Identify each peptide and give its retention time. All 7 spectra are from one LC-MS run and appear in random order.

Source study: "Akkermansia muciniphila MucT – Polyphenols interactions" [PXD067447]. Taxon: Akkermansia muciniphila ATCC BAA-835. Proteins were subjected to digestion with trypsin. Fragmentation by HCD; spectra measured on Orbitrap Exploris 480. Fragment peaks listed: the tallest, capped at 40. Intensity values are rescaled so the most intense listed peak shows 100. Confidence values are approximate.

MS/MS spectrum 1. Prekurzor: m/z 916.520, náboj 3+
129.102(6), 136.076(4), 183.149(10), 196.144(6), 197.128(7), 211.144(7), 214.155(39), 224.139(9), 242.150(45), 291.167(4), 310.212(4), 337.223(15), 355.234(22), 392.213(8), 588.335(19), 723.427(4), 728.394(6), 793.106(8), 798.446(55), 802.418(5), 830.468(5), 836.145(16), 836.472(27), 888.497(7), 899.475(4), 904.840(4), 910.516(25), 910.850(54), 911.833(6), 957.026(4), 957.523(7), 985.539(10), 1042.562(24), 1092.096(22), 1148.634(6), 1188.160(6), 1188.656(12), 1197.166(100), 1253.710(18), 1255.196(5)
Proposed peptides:
* QILPIVNGHAMQPLRLYSKPVTSGK [99%]
Fragment assignments: y1-H2O = 129.102, immonium Y = 136.076, internal LP-CO = 183.149, internal PV = 197.128, internal LP = 211.144, a2 = 214.155, b2-H2O = 224.139, b2 = 242.150, y3 = 291.167, internal PIV = 310.212, b3-H2O = 337.223, b3 = 355.234, y4 = 392.213, y6 = 588.335, y13^2 = 723.427, y22^3 = 798.446, y16^2 = 888.497, precursor-H2O^3 = 910.516, precursor-NH3^3 = 910.850, y17^2 = 957.026, y17^2+i = 957.523, y18^2 = 985.539, y19^2 = 1042.562, y20^2 = 1092.096, y21^2 = 1148.634, y22-H2O^2 = 1188.160, y22-NH3^2 = 1188.656, y22^2 = 1197.166, y23^2 = 1253.710
RT (min): 29.1

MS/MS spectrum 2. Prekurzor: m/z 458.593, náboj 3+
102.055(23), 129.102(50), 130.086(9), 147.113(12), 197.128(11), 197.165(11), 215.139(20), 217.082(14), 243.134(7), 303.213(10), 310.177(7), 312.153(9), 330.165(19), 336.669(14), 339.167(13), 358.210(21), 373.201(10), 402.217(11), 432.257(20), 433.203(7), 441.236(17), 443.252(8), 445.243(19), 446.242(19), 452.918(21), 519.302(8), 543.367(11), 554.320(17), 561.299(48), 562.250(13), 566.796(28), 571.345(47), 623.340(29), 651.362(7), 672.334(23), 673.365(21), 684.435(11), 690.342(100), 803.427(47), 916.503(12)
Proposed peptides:
* KLSEILEEERK [99%]
Fragment assignments: immonium E = 102.055, y1-H2O = 129.102, y1-NH3 = 130.086, y1 = 147.113, internal EI-CO = 215.139, internal SE = 217.082, internal EI = 243.134, y2 = 303.213, internal LSE-H2O = 312.153, internal LSE = 330.165, y5-H2O^2 = 336.669, y6^2 = 402.217, y3 = 432.257, b4-NH3 = 441.236, internal LSEI = 443.252, precursor-NH3^3 = 452.918, b5-NH3 = 554.320, y4 = 561.299, y9^2 = 566.796, b5 = 571.345, y10^2 = 623.340, y5-H2O = 672.334, b6 = 684.435, y5 = 690.342, y6 = 803.427, y7 = 916.503
RT (min): 16.8

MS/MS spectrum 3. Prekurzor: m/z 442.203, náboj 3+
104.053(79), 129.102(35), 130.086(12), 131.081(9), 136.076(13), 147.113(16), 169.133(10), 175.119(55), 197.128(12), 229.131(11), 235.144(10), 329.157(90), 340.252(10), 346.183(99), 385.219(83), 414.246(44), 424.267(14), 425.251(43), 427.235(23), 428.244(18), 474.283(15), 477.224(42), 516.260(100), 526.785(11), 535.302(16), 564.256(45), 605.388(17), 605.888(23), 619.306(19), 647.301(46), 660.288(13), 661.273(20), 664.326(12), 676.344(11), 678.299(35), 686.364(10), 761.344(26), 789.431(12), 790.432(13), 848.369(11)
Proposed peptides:
* RLDMMNSMGNR [99%]
Fragment assignments: immonium M = 104.053, y1 = 175.119, y3-NH3 = 329.157, y3 = 346.183, b3 = 385.219, y4 = 477.224, b4 = 516.260, y5 = 564.256, a5 = 619.306, b5 = 647.301, y6-H2O = 660.288, y6-NH3 = 661.273, y6 = 678.299, b6 = 761.344, b7 = 848.369
RT (min): 19.1

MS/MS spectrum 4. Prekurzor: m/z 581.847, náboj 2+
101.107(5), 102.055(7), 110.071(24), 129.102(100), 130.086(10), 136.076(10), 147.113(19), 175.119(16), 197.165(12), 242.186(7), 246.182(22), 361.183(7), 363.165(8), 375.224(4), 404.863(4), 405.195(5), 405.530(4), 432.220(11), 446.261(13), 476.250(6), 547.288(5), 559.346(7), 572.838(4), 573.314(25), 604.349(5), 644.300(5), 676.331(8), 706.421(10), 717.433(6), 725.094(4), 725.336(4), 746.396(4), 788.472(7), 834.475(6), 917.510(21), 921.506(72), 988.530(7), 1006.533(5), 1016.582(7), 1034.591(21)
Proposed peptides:
* KISQFIAEVK [99%]
Fragment assignments: a1 = 101.107, immonium E = 102.055, y1-H2O = 129.102, y1-NH3 = 130.086, y1 = 147.113, b2 = 242.186, y2 = 246.182, internal SQF = 363.165, y3 = 375.224, y4 = 446.261, internal ISQF = 476.250, y5 = 559.346, precursor-H2O^2 = 572.838, b5 = 604.349, y6 = 706.421, b6 = 717.433, b7 = 788.472, y7 = 834.475, b8 = 917.510, y8 = 921.506, b9 = 1016.582, y9 = 1034.591
RT (min): 23.2

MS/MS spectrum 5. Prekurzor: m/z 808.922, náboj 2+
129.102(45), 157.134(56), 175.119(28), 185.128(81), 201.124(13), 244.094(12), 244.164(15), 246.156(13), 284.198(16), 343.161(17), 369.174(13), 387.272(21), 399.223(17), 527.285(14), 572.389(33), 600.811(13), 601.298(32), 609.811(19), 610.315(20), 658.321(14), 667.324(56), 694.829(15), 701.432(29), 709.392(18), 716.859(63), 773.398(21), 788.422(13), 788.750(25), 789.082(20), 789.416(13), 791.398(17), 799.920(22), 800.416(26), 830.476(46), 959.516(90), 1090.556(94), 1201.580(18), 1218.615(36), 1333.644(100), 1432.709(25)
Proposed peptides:
* ALVDQMEEEGKLVR [99%]
Fragment assignments: a2 = 157.134, y1 = 175.119, b2 = 185.128, internal DQ = 244.094, b3 = 284.198, internal VDQ = 343.161, y3 = 387.272, b4 = 399.223, b5 = 527.285, y5 = 572.389, y10-H2O^2 = 600.811, y10-NH3^2 = 601.298, y10^2 = 609.811, y10^2+i = 610.315, b6 = 658.321, y11^2 = 667.324, y6 = 701.432, y12^2 = 716.859, y13^2 = 773.398, precursor-H2O^2 = 799.920, precursor-H2O^2+i = 800.416, y7 = 830.476, y8 = 959.516, y9 = 1090.556, y10-NH3 = 1201.580, y10 = 1218.615, y11 = 1333.644, y12 = 1432.709
RT (min): 27.6

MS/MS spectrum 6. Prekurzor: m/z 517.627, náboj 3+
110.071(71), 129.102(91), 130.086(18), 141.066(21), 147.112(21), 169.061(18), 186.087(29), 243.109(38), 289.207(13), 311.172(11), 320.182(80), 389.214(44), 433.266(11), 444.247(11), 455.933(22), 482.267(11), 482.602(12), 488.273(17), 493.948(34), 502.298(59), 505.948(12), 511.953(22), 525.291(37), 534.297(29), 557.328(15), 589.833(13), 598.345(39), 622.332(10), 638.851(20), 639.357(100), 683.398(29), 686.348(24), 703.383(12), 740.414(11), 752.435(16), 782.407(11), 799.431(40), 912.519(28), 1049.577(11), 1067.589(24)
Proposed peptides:
* ANGLKSDLIHINQK [99%]
Fragment assignments: immonium H = 110.071, y1-H2O = 129.102, y1-NH3 = 130.086, y1 = 147.112, b2-NH3 = 169.061, b2 = 186.087, b3 = 243.109, y5^2 = 320.182, y3 = 389.214, y7^2 = 433.266, internal LKSD = 444.247, y12^3 = 455.933, y8-NH3^2 = 482.267, y13^3 = 493.948, y4 = 502.298, precursor-NH3^3 = 511.953, b10^2 = 525.291, y9^2 = 534.297, y10-NH3^2 = 589.833, y10^2 = 598.345, y5-NH3 = 622.332, b12^2 = 638.851, y5 = 639.357, y12^2 = 683.398, b7 = 686.348, y13^2 = 740.414, y6 = 752.435, b8-NH3 = 782.407, b8 = 799.431, b9 = 912.519, b10 = 1049.577, y9 = 1067.589
RT (min): 18.9

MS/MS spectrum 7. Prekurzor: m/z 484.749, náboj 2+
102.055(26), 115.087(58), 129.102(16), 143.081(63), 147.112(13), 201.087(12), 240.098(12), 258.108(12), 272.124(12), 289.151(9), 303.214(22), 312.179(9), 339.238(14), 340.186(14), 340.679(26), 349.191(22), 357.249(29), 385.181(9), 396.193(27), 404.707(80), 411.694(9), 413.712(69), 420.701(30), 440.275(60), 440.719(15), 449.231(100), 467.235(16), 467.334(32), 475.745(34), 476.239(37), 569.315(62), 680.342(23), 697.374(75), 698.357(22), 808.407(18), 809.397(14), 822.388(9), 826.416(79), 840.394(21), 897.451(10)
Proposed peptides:
* AAEQEHRK [99%]
Fragment assignments: immonium E = 102.055, a2 = 115.087, y1-H2O = 129.102, b2 = 143.081, y1 = 147.112, internal AE = 201.087, internal EQ-H2O = 240.098, internal EQ = 258.108, b3 = 272.124, y2 = 303.214, y5-H2O^2 = 340.186, y5-NH3^2 = 340.679, y5^2 = 349.191, y6-H2O^2 = 404.707, b7^2 = 411.694, y6^2 = 413.712, y3 = 440.275, y7-NH3^2 = 440.719, y7^2 = 449.231, precursor-H2O^2 = 475.745, precursor-NH3^2 = 476.239, y4 = 569.315, y5-NH3 = 680.342, y5 = 697.374, y6-H2O = 808.407, y6-NH3 = 809.397, b7 = 822.388, y6 = 826.416, y7 = 897.451
RT (min): 5.2